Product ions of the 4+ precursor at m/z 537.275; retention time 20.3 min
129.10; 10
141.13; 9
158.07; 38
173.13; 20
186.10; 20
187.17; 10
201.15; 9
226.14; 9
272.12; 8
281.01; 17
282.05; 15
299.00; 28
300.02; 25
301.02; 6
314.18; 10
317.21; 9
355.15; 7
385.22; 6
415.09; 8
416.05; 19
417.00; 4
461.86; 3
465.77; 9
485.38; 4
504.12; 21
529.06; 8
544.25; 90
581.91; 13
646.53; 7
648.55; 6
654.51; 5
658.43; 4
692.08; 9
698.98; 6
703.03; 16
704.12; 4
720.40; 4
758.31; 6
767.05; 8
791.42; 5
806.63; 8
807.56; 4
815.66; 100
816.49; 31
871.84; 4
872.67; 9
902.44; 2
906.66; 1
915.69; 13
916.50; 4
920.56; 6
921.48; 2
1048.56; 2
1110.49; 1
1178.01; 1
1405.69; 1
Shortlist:
  NAMSLPQLNEKEAAEKGTSK, confident
Modifications: none | Calculated monoisotopic mass: 2145.0736 Da | Intensity explained: 56% | Bonds covered: 12 of 19 | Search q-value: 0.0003 | Protein: Cdc42 effector protein 4 (CDC42EP4, Q9H3Q1) | Position in protein: 115-134 | Residues the ladder does not order: N1-A2, A14-K20
Annotated peaks:
129.10  y1-H2O+
158.07  a2+
186.10  b2+
299.00  b3-H2O+
317.21  b3+ or y3-H2O+
485.38  b9++
544.25  y15+++
581.91  y16+++
646.53  y12++
654.51  y18+++
703.03  y13++
720.40  y7+
767.05  y14++
791.42  y8+
806.63  y15-H2O++
815.66  y15++
871.84  y16++
915.69  y17++
920.56  y9+
921.48  y9+ M+1
1048.56  y10+

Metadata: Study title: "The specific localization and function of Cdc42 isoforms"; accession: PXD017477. The sample was taken from Homo sapiens. The study asks whether the two splice isoforms of CDC42, the ubiquitous (CDC42u) and the brain isoform (CDC42b), bind different partners. GFP-tagged constitutively active forms of each isoform, and a GFP-only control, were expressed in HEK cells and pulled down with GFP-Trap beads. Co-precipitated proteins were identified by LC-MS/MS with 4 replicates per condition. Protease: trypsin. Fragment spectra were generated by HCD and measured on Orbitrap Fusion. Fragment m/z values are accurate only to about 0.5.